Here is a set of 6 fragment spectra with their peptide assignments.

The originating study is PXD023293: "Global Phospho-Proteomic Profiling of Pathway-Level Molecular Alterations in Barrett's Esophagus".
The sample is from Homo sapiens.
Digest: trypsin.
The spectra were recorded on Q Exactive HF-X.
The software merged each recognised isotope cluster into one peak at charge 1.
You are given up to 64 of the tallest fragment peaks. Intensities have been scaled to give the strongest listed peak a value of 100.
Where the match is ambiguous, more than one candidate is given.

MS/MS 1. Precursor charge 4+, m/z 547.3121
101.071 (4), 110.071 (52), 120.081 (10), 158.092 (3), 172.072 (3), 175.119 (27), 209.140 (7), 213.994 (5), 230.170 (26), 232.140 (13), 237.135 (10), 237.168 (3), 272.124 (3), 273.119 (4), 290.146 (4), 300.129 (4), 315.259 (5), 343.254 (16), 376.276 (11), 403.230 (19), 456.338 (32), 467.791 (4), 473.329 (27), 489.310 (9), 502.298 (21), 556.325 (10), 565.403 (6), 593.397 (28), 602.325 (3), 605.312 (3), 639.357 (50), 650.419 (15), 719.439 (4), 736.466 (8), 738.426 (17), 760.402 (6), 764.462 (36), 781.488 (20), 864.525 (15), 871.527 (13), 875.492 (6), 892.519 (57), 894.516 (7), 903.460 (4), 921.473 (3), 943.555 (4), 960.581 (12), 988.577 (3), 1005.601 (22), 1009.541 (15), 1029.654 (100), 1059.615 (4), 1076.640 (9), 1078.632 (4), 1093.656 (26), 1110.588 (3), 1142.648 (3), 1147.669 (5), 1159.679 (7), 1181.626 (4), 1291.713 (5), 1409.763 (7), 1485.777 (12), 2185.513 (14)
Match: (+229.16)-IIHGNQIATN(+0.98)GVVHVIDR (0.99)
Modifications: a TMT 6/10/11-plex tag on the N-terminus and deamidation on N10
Mass error: +1.0 ppm
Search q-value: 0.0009
Protein: Periostin (POSTN, Q15063)
Residues: 211-228
Interpreted peaks:
101.071 4 immonium Q
110.071 52 immonium H
120.081 10 unassigned
158.092 3 y1-NH3
172.072 3 internal GN
175.119 27 y1
209.140 7 internal VH-CO
213.994 5 unassigned
230.170 26 intact tag
232.140 13 unassigned
237.135 10 internal VH
237.168 3 unassigned
272.124 3 internal N(+0.98)GV
273.119 4 y2-NH3
290.146 4 y2
300.129 4 internal GNQ
315.259 5 a1
343.254 16 b1
376.276 11 unassigned
403.230 19 y3
456.338 32 b2
467.791 4 unassigned
473.329 27 unassigned
489.310 9 unassigned
502.298 21 y4
556.325 10 unassigned
565.403 6 a3
593.397 28 b3
602.325 3 unassigned
605.312 3 unassigned
639.357 50 y5
650.419 15 b4
719.439 4 unassigned
736.466 8 a5
738.426 17 y6
760.402 6 y14-NH3(2+)
764.462 36 b5
781.488 20 unassigned
864.525 15 a6
871.527 13 unassigned
875.492 6 b6-NH3
892.519 57 b6
894.516 7 y8
903.460 4 unassigned
921.473 3 unassigned
943.555 4 unassigned
960.581 12 unassigned
988.577 3 b7-NH3
1005.601 22 b7
1009.541 15 y9
1029.654 100 unassigned
1059.615 4 b8-NH3
1076.640 9 b8
1078.632 4 unassigned
1093.656 26 unassigned
1110.588 3 y10
1142.648 3 unassigned
1147.669 5 unassigned
1159.679 7 b9-H2O
1181.626 4 y11
1291.713 5 unassigned
1409.763 7 unassigned
1485.777 12 unassigned
2185.513 14 unassigned

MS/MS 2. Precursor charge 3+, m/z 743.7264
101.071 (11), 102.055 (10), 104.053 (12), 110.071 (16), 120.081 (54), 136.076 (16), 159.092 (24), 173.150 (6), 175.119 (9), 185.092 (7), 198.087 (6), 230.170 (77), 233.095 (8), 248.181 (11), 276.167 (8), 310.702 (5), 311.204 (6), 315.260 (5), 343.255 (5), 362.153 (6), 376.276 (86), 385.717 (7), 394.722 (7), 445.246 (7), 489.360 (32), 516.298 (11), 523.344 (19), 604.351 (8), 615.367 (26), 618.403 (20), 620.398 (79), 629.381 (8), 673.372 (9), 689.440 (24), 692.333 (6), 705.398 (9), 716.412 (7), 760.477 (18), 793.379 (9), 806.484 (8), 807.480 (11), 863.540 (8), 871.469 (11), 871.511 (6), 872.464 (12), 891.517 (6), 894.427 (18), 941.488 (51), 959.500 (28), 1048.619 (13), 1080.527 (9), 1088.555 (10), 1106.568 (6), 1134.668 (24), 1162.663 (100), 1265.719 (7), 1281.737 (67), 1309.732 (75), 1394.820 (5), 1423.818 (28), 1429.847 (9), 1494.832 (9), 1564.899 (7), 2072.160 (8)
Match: (+229.16)-ATNVEQSFMTMAAEIK(+229.16) (0.99)
Modifications: a TMT 6/10/11-plex tag on the N-terminus and a TMT 6/10/11-plex tag on K16
Mass error: -0.6 ppm
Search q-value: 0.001
Protein: Ras-related protein Rab-1A (RAB1A, P62820)
Residues: 158-173
Interpreted peaks:
101.071 11 immonium Q
102.055 10 immonium E
104.053 12 immonium M
110.071 16 unassigned
120.081 54 immonium F
136.076 16 unassigned
159.092 24 unassigned
173.150 6 unassigned
175.119 9 unassigned
185.092 7 unassigned
198.087 6 unassigned
230.170 77 intact tag
233.095 8 unassigned
248.181 11 unassigned
276.167 8 unassigned
310.702 5 unassigned
311.204 6 unassigned
315.260 5 unassigned
343.255 5 unassigned
362.153 6 unassigned
376.276 86 y1
385.717 7 unassigned
394.722 7 unassigned
445.246 7 unassigned
489.360 32 y2
516.298 11 b3
523.344 19 unassigned
604.351 8 unassigned
615.367 26 b4
618.403 20 y3
620.398 79 unassigned
629.381 8 unassigned
673.372 9 unassigned
689.440 24 y4
692.333 6 unassigned
705.398 9 unassigned
716.412 7 unassigned
760.477 18 y5
793.379 9 unassigned
806.484 8 unassigned
807.480 11 unassigned
863.540 8 unassigned
871.469 11 unassigned
871.511 6 unassigned
872.464 12 b6
891.517 6 y6
894.427 18 unassigned
941.488 51 b7-H2O
959.500 28 b7
1048.619 13 unassigned
1080.527 9 unassigned
1088.555 10 b8-H2O
1106.568 6 b8
1134.668 24 unassigned
1162.663 100 unassigned
1265.719 7 unassigned
1281.737 67 unassigned
1309.732 75 unassigned
1394.820 5 unassigned
1423.818 28 unassigned
1429.847 9 unassigned
1494.832 9 unassigned
1564.899 7 unassigned
2072.160 8 unassigned

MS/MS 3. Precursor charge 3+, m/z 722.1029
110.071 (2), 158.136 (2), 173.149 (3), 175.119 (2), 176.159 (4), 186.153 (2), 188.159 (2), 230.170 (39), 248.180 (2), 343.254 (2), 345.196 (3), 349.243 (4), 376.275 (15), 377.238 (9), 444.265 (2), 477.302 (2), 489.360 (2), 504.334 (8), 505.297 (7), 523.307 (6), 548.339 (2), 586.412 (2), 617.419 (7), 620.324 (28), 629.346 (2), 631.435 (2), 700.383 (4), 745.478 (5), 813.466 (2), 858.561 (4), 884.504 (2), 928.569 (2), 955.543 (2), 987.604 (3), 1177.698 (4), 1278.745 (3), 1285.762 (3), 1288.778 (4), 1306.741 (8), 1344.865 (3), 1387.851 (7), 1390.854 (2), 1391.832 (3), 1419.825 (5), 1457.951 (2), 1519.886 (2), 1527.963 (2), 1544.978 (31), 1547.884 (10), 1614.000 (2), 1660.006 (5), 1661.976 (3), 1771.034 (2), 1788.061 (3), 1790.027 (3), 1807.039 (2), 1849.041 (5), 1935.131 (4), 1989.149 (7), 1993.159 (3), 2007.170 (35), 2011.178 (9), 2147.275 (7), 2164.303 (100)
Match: (+229.16)-FQN(+0.98)SLK(+229.16)ELQLQK(+229.16) (0.99)
Modifications: a TMT 6/10/11-plex tag on the N-terminus, deamidation on N3, a TMT 6/10/11-plex tag on K6 and a TMT 6/10/11-plex tag on K12
Mass error: -0.1 ppm
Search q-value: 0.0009
Protein: Desmoplakin (DSP, P15924)
Residues: 1559-1570
Interpreted peaks:
110.071 2 unassigned
158.136 2 unassigned
173.149 3 unassigned
175.119 2 unassigned
176.159 4 unassigned
186.153 2 unassigned
188.159 2 unassigned
230.170 39 intact tag
248.180 2 unassigned
343.254 2 unassigned
345.196 3 unassigned
349.243 4 a1
376.275 15 y1
377.238 9 b1
444.265 2 unassigned
477.302 2 a2
489.360 2 unassigned
504.334 8 y2
505.297 7 b2
523.307 6 unassigned
548.339 2 unassigned
586.412 2 unassigned
617.419 7 y3
620.324 28 b3
629.346 2 unassigned
631.435 2 unassigned
700.383 4 unassigned
745.478 5 y4
813.466 2 unassigned
858.561 4 y5
884.504 2 unassigned
928.569 2 unassigned
955.543 2 unassigned
987.604 3 y6
1177.698 4 b6
1278.745 3 a7
1285.762 3 unassigned
1288.778 4 unassigned
1306.741 8 b7
1344.865 3 y7
1387.851 7 unassigned
1390.854 2 unassigned
1391.832 3 a8
1419.825 5 b8
1457.951 2 y8
1519.886 2 a9
1527.963 2 y9-NH3
1544.978 31 y9
1547.884 10 b9
1614.000 2 unassigned
1660.006 5 y10
1661.976 3 unassigned
1771.034 2 unassigned
1788.061 3 y11
1790.027 3 unassigned
1807.039 2 unassigned
1849.041 5 unassigned
1935.131 4 unassigned
1989.149 7 unassigned
1993.159 3 unassigned
2007.170 35 unassigned
2011.178 9 unassigned
2147.275 7 unassigned
2164.303 100 prec

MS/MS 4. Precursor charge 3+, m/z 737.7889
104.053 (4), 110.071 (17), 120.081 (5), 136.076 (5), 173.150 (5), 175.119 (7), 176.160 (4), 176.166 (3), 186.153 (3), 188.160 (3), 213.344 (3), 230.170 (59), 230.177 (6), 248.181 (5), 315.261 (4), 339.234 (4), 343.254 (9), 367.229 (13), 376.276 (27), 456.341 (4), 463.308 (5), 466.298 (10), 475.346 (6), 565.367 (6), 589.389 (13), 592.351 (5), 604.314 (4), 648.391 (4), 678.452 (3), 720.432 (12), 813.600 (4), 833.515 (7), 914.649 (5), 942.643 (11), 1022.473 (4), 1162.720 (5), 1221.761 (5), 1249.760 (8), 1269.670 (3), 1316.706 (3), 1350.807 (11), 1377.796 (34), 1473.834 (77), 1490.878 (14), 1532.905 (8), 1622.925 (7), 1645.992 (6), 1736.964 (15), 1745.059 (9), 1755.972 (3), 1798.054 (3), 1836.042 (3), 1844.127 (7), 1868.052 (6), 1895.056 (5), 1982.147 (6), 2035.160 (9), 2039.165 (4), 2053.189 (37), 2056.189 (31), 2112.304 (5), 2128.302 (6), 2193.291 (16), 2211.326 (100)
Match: (+229.16)-HVVLGAIENK(+229.16)VESK(+229.16) selected as M+1 (0.99)
Modifications: a TMT 6/10/11-plex tag on the N-terminus, a TMT 6/10/11-plex tag on K10 and a TMT 6/10/11-plex tag on K14
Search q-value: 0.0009
Protein: N-alpha-acetyltransferase 10 (NAA10, P41227)
Residues: 170-183
Interpreted peaks:
104.053 4 unassigned
110.071 17 immonium H
120.081 5 unassigned
136.076 5 unassigned
173.150 5 unassigned
175.119 7 unassigned
176.160 4 unassigned
176.166 3 unassigned
186.153 3 unassigned
188.160 3 unassigned
213.344 3 unassigned
230.170 59 intact tag
230.177 6 unassigned
248.181 5 unassigned
315.261 4 unassigned
339.234 4 a1
343.254 9 unassigned
367.229 13 b1
376.276 27 y1
456.341 4 unassigned
463.308 5 y2
466.298 10 b2
475.346 6 unassigned
565.367 6 b3
589.389 13 unassigned
592.351 5 y3
604.314 4 unassigned
648.391 4 unassigned
678.452 3 b4
720.432 12 unassigned
813.600 4 unassigned
833.515 7 unassigned
914.649 5 unassigned
942.643 11 unassigned
1022.473 4 unassigned
1162.720 5 y6
1221.761 5 unassigned
1249.760 8 unassigned
1269.670 3 unassigned
1316.706 3 unassigned
1350.807 11 unassigned
1377.796 34 unassigned
1473.834 77 unassigned
1490.878 14 unassigned
1532.905 8 y10
1622.925 7 unassigned
1645.992 6 y11
1736.964 15 unassigned
1745.059 9 y12
1755.972 3 unassigned
1798.054 3 unassigned
1836.042 3 unassigned
1844.127 7 y13
1868.052 6 unassigned
1895.056 5 unassigned
1982.147 6 unassigned
2035.160 9 unassigned
2039.165 4 unassigned
2053.189 37 unassigned
2056.189 31 unassigned
2112.304 5 unassigned
2128.302 6 unassigned
2193.291 16 unassigned
2211.326 100 unassigned

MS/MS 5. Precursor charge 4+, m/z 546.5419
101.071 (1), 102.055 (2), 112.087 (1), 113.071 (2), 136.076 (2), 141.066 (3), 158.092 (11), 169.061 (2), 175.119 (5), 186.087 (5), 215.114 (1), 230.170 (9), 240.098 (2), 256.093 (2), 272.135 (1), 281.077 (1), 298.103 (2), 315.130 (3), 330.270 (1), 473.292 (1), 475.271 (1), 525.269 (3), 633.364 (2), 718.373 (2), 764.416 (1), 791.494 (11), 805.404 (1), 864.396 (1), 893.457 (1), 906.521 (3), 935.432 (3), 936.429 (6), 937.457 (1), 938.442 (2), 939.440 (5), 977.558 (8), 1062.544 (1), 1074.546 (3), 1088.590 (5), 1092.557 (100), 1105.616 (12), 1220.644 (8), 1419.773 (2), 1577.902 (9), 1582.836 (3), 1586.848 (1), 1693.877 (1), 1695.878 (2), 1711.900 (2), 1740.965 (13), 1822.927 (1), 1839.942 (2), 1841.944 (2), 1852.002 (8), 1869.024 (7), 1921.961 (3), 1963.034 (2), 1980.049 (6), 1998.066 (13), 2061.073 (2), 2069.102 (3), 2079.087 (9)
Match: NAEQYK(+229.16)DQADK(+229.16)ASTR (0.99)
Modifications: a TMT 6/10/11-plex tag on K6 and a TMT 6/10/11-plex tag on K11
Mass error: +0.0 ppm
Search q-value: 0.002
Protein: Myosin-9 (MYH9, P35579)
Residues: 1857-1871
Interpreted peaks:
101.071 1 immonium Q
102.055 2 immonium E
112.087 1 immonium R-NH3
113.071 2 unassigned
136.076 2 immonium Y
141.066 3 unassigned
158.092 11 a2
169.061 2 b2-NH3
175.119 5 y1
186.087 5 b2
215.114 1 unassigned
230.170 9 intact tag
240.098 2 unassigned
256.093 2 unassigned
272.135 1 unassigned
281.077 1 unassigned
298.103 2 b3-NH3
315.130 3 b3
330.270 1 unassigned
473.292 1 internal K(+229.16)D
475.271 1 unassigned
525.269 3 unassigned
633.364 2 unassigned
718.373 2 unassigned
764.416 1 internal QYK(+229.16)D
791.494 11 y5
805.404 1 unassigned
864.396 1 unassigned
893.457 1 unassigned
906.521 3 y6
935.432 3 unassigned
936.429 6 unassigned
937.457 1 unassigned
938.442 2 unassigned
939.440 5 unassigned
977.558 8 y7
1062.544 1 unassigned
1074.546 3 unassigned
1088.590 5 y8-NH3
1092.557 100 unassigned
1105.616 12 y8
1220.644 8 y9
1419.773 2 unassigned
1577.902 9 y10
1582.836 3 unassigned
1586.848 1 unassigned
1693.877 1 unassigned
1695.878 2 unassigned
1711.900 2 unassigned
1740.965 13 y11
1822.927 1 unassigned
1839.942 2 unassigned
1841.944 2 unassigned
1852.002 8 y12-NH3
1869.024 7 y12
1921.961 3 unassigned
1963.034 2 unassigned
1980.049 6 y13-H2O
1998.066 13 y13
2061.073 2 unassigned
2069.102 3 y14
2079.087 9 unassigned

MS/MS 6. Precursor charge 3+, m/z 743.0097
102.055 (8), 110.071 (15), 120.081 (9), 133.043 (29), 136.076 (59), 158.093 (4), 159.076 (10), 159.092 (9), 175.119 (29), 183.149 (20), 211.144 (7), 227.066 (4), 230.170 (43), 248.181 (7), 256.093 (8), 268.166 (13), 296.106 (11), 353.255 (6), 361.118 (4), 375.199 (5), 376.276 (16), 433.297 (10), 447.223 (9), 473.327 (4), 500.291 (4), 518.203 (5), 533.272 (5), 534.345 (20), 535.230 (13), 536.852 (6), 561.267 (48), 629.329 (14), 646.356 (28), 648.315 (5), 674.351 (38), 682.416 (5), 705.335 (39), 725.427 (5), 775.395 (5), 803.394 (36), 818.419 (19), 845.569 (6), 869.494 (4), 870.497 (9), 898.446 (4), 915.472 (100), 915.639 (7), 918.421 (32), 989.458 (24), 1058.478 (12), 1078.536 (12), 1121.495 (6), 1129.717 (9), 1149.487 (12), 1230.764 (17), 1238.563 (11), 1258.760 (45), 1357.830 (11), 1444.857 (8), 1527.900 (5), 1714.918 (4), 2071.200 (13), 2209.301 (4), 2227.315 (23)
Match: (+229.16)-GC(+57.02)NIEN(+0.98)AC(+57.02)YPLGIC(+57.02)AER (0.99)
Modifications: a TMT 6/10/11-plex tag on the N-terminus, carbamidomethylation on C2, deamidation on N6, carbamidomethylation on C8 and carbamidomethylation on C14
Mass error: +0.1 ppm
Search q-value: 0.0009
Protein: Cytidine deaminase (CDA, P32320)
Residues: 52-68
Interpreted peaks:
102.055 8 immonium E
110.071 15 unassigned
120.081 9 unassigned
133.043 29 immonium C(cam)
136.076 59 immonium Y
158.093 4 y1-NH3
159.076 10 unassigned
159.092 9 unassigned
175.119 29 y1
183.149 20 internal PL-CO
211.144 7 internal PL
227.066 4 unassigned
230.170 43 intact tag
248.181 7 unassigned
256.093 8 unassigned
268.166 13 internal PLG
296.106 11 unassigned
353.255 6 unassigned
361.118 4 internal C(+57.02)AE
375.199 5 y3
376.276 16 unassigned
433.297 10 unassigned
447.223 9 b2
473.327 4 unassigned
500.291 4 unassigned
518.203 5 y4-NH3
533.272 5 a3
534.345 20 unassigned
535.230 13 y4
536.852 6 unassigned
561.267 48 b3
629.329 14 unassigned
646.356 28 a4
648.315 5 y5
674.351 38 b4
682.416 5 unassigned
705.335 39 y6
725.427 5 unassigned
775.395 5 a5
803.394 36 b5
818.419 19 y7
845.569 6 unassigned
869.494 4 unassigned
870.497 9 unassigned
898.446 4 y8-NH3
915.472 100 y8
915.639 7 unassigned
918.421 32 b6
989.458 24 b7
1058.478 12 unassigned
1078.536 12 y9
1121.495 6 a8
1129.717 9 unassigned
1149.487 12 b8
1230.764 17 unassigned
1238.563 11 y10
1258.760 45 unassigned
1357.830 11 unassigned
1444.857 8 unassigned
1527.900 5 unassigned
1714.918 4 unassigned
2071.200 13 unassigned
2209.301 4 unassigned
2227.315 23 unassigned